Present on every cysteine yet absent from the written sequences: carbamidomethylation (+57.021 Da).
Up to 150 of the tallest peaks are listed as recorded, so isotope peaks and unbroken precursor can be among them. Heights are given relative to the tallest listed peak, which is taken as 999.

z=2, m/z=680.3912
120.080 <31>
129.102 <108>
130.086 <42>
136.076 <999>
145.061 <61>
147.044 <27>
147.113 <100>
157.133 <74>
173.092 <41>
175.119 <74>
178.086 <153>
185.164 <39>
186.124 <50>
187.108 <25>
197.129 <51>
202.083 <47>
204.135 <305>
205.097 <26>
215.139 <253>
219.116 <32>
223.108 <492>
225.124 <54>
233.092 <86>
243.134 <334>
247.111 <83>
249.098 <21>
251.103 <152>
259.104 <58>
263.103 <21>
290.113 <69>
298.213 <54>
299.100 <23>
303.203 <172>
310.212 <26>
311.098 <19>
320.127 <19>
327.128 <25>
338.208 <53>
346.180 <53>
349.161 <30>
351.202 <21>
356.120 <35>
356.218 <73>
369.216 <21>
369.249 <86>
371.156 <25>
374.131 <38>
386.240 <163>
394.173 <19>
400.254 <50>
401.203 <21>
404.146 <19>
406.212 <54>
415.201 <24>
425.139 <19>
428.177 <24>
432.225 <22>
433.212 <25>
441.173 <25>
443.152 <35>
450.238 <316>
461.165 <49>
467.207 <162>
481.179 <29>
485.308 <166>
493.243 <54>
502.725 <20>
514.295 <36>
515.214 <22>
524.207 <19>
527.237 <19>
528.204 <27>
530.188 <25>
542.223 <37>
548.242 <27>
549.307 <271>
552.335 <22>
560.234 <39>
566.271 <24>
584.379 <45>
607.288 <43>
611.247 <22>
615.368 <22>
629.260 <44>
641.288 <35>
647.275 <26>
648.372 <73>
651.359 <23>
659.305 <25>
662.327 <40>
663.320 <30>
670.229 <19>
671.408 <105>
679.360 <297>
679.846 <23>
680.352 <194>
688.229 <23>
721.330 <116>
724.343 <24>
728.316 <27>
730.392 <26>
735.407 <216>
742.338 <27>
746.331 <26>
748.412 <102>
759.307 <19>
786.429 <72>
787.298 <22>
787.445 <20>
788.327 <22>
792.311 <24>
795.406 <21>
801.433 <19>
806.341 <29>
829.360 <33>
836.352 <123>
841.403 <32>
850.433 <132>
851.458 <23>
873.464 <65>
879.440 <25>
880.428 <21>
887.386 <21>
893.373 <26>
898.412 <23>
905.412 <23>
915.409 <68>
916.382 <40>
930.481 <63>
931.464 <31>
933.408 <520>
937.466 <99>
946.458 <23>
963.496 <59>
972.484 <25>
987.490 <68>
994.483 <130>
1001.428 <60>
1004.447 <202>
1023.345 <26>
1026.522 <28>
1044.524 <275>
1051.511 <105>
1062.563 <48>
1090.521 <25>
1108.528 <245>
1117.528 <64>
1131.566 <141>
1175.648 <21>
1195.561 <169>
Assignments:
y1 +K	147.113
y2 +G	204.135
y3 +V	303.203
y4 +P	400.254
y5 +N	514.295
y6 +H	651.359
y7 +P	748.412
y9 +NT	963.496
y10 +V	1062.563
y11 +I	1175.648
b3 +AII	298.213
y1-H2O	129.102
y1-NH3	130.086
y2-H2O	186.124
y2-NH3	187.108
y9-NH3	946.458
a2	157.133
Possible peptides:
1. AIIVNTPHNPVGK (good, 90%)
Mods: none | Chemical formula: C61H102N18O17 | Intensity explained: 11% | Bond coverage: 10 of 12 | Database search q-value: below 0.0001 | From protein: Aminotransferase class I/classII large domain-containing protein (g.38063, A0A1B6FW25) | Residues: 220-232 | Observed mass: 1358.768 Da
Probable co-eluting peptide: YSGGGSDSVVM[+15.9949]VGK (2+), giving b2 251.103, y4 450.238, y5 549.307, y6 648.372, y7 735.407, y8 850.433, y9 937.466, y10 994.483, y11 1051.511, y12 1108.528, y13 1195.561

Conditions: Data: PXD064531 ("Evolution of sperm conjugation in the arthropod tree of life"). Sample details: organism: Cuerna striata; material: spermatostyles (pooled from several males); extract: SDS-PAGE gel slice, in-gel tryptic digest; fraction: gel slice 3. Protease used: trypsin. Mass spectrometer used: Orbitrap Fusion Lumos.